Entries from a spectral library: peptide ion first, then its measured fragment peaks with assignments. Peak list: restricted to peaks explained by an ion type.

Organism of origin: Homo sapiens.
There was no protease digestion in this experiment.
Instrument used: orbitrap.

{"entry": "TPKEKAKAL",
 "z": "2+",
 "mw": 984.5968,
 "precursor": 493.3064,
 "MZ": [70.065, 74.060, 84.045, 84.081, 86.097, 132.101, 171.113, 199.108, 203.138, 385.739, 392.240, 394.255, 418.752, 427.762, 659.406, 783.462, 787.503, 884.557],
 "y": [4270, 1371, 606, 3675, 4417, 1374, 1541, 1182, 1622, 893, 1806, 3303, 856, 1607, 1175, 1287, 1507, 10000],
 "assignment": ["immonium P", "a(1)", "immonium E-H2O", "immonium K-NH3", "immonium L/I", "y(1)", "a(2)", "b(2)", "y(2)", "y(7)-NH3 2+", "b(7) 2+", "y(7) 2+", "b(8)-H2O 2+", "b(8) 2+", "y(6)", "b(7)", "y(7)", "y(8)"]}
Confidence: 0.98

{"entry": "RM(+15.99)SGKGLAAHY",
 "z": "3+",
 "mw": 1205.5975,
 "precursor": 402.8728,
 "MZ": [84.081, 86.097, 110.072, 112.087, 136.076, 143.118, 171.113, 182.082, 186.124, 209.103, 242.151, 280.141, 301.131, 308.157, 319.141, 327.180, 381.538, 384.200, 390.179, 391.177, 420.206, 444.743, 448.198, 461.217, 512.294, 574.294, 576.287, 631.321, 633.309, 1206.605],
 "y": [3860, 2812, 10000, 313, 4441, 1184, 612, 1721, 219, 620, 310, 669, 267, 107, 2280, 152, 113, 2172, 616, 267, 307, 132, 1149, 1403, 1003, 405, 368, 1157, 202, 4448],
 "assignment": ["immonium K-NH3", "immonium L/I", "immonium H", "immonium R-NH3", "immonium Y", "int(GL-CO)", "int(GL)", "y(1)", "int(GK)", "int(AH)", "int(GLA)", "b(5)-NH3 2+", "y(2)-H2O", "b(6)-H2O 2+", "y(2)", "b(3)-CH4SO", "precursor-CH4SO 3+", "b(4)-CH4SO", "y(3)", "b(3)", "a(4)", "b(9) 2+", "b(4)", "y(4)", "b(5)-CH4SO", "y(5)", "b(5)", "y(6)", "b(6)", "precursor"]}
Confidence: 0.99

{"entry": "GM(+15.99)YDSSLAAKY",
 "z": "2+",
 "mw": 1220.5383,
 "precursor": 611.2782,
 "MZ": [86.097, 136.076, 141.066, 182.081, 205.064, 271.176, 272.162, 293.150, 304.130, 310.176, 359.194, 366.129, 368.127, 381.214, 419.156, 452.254, 565.334, 574.249, 652.364, 739.397, 777.345, 848.376, 854.422, 999.473, 1017.490],
 "y": [1703, 5331, 3046, 1965, 10000, 361, 310, 364, 1020, 5349, 844, 264, 360, 1988, 704, 2788, 518, 309, 465, 2366, 607, 954, 3615, 319, 7126],
 "assignment": ["immonium L/I", "immonium Y", "b(2)-CH4SO", "y(1)", "b(2)", "int(AAK)", "int(SLA)", "y(2)-NH3", "b(3)-CH4SO", "y(2)", "int(SSLA)", "int(YDS)", "b(3)", "y(3)", "b(4)-CH4SO", "y(4)", "y(5)", "y(10)-NH3 2+", "y(6)", "y(7)", "b(8)-CH4SO", "b(9)-CH4SO", "y(8)", "y(9)-H2O", "y(9)"]}
Confidence: 0.99

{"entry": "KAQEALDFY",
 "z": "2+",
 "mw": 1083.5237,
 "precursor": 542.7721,
 "MZ": [84.082, 86.097, 88.040, 101.071, 102.056, 120.081, 136.076, 182.082, 200.139, 229.119, 230.114, 235.109, 258.109, 263.104, 300.157, 311.175, 328.198, 329.149, 429.200, 457.242, 510.267, 528.278, 641.359, 739.366, 756.393, 903.464],
 "y": [3577, 9775, 773, 553, 1348, 10000, 9331, 8813, 309, 336, 113, 1161, 142, 233, 159, 217, 264, 1724, 251, 218, 278, 1204, 930, 260, 4353, 468],
 "assignment": ["immonium K-NH3", "immonium L/I", "immonium D", "immonium Q", "immonium E", "immonium F", "immonium Y", "y(1)", "b(2)", "int(LD)", "int(QE-CO)", "int(DF-CO)", "int(QE)", "int(DF)", "int(ALD)", "b(3)-NH3", "b(3)", "y(2)", "int(EALD)", "b(4)", "b(5)-H2O", "b(5)", "b(6)", "b(7)-NH3", "b(7)", "b(8)"]}
Confidence: 0.99

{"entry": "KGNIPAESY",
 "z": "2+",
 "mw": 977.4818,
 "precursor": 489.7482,
 "MZ": [70.066, 84.081, 86.097, 87.056, 101.108, 102.055, 136.075, 169.098, 182.081, 186.124, 251.103, 255.656, 269.113, 285.156, 298.140, 300.166, 380.146, 385.173, 385.255, 395.241, 396.224, 413.250, 548.233, 553.346, 566.245, 581.344, 682.387, 693.351, 710.384, 779.400, 797.407],
 "y": [2795, 4705, 3042, 272, 201, 1423, 9146, 1221, 10000, 192, 642, 481, 4990, 239, 1992, 280, 250, 1437, 2705, 255, 1685, 4399, 901, 522, 1719, 2054, 1106, 238, 4070, 845, 1338],
 "assignment": ["immonium P", "immonium K-NH3", "immonium L/I", "immonium N", "a(1)", "immonium E", "immonium Y", "b(2)-NH3", "y(1)", "b(2)", "y(2)-H2O", "b(5) 2+", "y(2)", "int(GNI)", "int(PAE)", "b(3)", "y(3)-H2O", "int(PAES)", "a(4)", "b(4)-H2O", "b(4)-NH3", "b(4)", "y(5)-H2O", "a(6)", "y(5)", "b(6)", "a(7)", "b(7)-NH3", "b(7)", "b(8)-H2O", "b(8)"]}
Confidence: 0.99

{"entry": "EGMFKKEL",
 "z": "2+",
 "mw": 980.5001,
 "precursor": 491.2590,
 "MZ": [84.045, 84.082, 86.097, 101.108, 102.056, 104.054, 120.081, 132.102, 159.077, 169.061, 187.072, 243.134, 261.145, 300.102, 318.112, 368.232, 386.242, 389.241, 407.213, 447.171, 499.330, 517.336, 533.309, 646.395, 664.410, 703.359, 721.370, 795.448, 832.408, 850.416],
 "y": [3976, 5380, 10000, 296, 3633, 5318, 6625, 2823, 614, 1391, 2189, 2872, 198, 1446, 867, 533, 531, 2709, 255, 261, 176, 2643, 1260, 308, 2635, 1648, 912, 580, 2554, 4283],
 "assignment": ["immonium E-H2O", "immonium K-NH3", "immonium L/I", "immonium K", "a(1)", "immonium M", "immonium F", "y(1)", "a(2)", "b(2)-H2O", "b(2)", "y(2)-H2O", "y(2)", "b(3)-H2O", "b(3)", "int(KKE-H2O)", "int(KKE)", "y(3)", "int(MFK)", "b(4)-H2O", "y(4)-H2O", "y(4)", "int(FKKE)", "y(5)-H2O", "y(5)", "b(6)-H2O", "b(6)", "y(6)", "b(7)-H2O", "b(7)"]}
Confidence: 0.99